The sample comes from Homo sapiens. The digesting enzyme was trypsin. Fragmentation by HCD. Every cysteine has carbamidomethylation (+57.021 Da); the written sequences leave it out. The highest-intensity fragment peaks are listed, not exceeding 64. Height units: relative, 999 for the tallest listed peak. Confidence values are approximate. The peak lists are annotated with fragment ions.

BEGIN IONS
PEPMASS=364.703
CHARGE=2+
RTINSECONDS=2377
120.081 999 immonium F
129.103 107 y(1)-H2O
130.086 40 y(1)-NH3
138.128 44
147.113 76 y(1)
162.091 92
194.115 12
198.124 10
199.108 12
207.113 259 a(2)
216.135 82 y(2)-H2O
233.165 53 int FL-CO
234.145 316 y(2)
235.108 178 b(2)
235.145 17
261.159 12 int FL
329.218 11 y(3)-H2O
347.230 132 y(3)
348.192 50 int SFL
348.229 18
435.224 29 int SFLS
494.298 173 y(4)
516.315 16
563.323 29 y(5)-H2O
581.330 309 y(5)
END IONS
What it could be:
- FSFLSK [0.98]
Mods: none
Formula: C36H53N7O9
Calculated mass: 727.3905 Da
Explained intensity: 93%
Bond coverage: 5 of 5
Residues the ladder does not order: none